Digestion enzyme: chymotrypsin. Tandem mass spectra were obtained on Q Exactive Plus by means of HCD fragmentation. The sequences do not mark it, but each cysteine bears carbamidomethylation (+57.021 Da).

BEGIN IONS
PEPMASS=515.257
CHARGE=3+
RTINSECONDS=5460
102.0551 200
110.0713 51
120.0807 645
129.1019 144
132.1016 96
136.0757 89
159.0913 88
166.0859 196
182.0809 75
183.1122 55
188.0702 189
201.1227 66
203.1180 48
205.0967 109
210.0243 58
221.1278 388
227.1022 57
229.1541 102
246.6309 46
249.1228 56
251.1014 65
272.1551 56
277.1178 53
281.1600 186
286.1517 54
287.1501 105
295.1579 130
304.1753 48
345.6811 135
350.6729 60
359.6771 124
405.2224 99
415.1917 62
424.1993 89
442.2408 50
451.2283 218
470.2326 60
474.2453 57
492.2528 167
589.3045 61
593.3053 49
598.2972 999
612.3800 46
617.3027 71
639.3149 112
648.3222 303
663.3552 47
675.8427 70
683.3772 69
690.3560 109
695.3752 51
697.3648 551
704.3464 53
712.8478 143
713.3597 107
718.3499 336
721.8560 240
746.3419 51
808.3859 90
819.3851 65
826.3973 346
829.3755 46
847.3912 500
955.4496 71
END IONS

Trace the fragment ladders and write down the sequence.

Given a precursor m/z of 515.257 and a charge of 3+, the neutral mass equals 1542.749 Da.

y-ion ladder, read starting at the C-terminus, from H2O plus a proton (19.018):
y1 166.0859: +147.0681 = F
y3 451.2283: +285.1424 = a gap (could be E + R, or V + W, in either order)
y4 598.2972: +147.0689 = F
y5 697.3648: +99.0676 = V
y7 955.4496: +258.0848 = maybe E + E
Gap from the last y ion to MH+: 588.31 = a stretch that the mass alone does not identify

Reading from the N-terminal end, the b series starts at a proton (1.007):
b2 249.1228: +248.1155 = a gap (could be F + T, in either order)
b3 405.2224: +156.0996 = R
b4 492.2528: +87.0304 = S
b5 589.3045: +97.0517 = P
b6 718.3499: +129.0454 = E
b7 847.3912: +129.0413 = E

Reading, N- to C-terminus: <248.1155>RSPEEVF<285.1424>F (unresolved stretches are given as masses).

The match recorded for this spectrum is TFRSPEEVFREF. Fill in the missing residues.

248.1155 = TF (calculated 248.116)
285.1424 = RE (calculated 285.144)
Total: 1542.747 Da calculated, 1542.749 Da from the precursor.

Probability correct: 99%
Interpreted peaks:
102.06 immonium E
120.08 immonium F
166.09 y(1)
203.12 b(3)^2
221.13 a(2)
227.10 PE internal
246.63 b(4)^2
249.12 b(2)
277.12 y(2)-18
286.15 b(5)-18^2
295.16 b(5)^2
304.18 FR internal
350.67 b(6)-18^2
359.68 b(6)^2
405.22 b(3)
415.19 b(7)-18^2
424.20 b(7)^2
451.23 y(3)
470.23 RSPE internal
474.25 b(4)-18
492.25 b(4)
589.30 b(5)
598.30 y(4)
639.31 y(10)-18^2
648.32 y(10)^2
690.36 a(6)
697.36 y(5)
712.85 y(11)-18^2
718.35 b(6)
721.86 y(11)^2
829.38 b(7)-18
847.39 b(7)
955.45 y(7)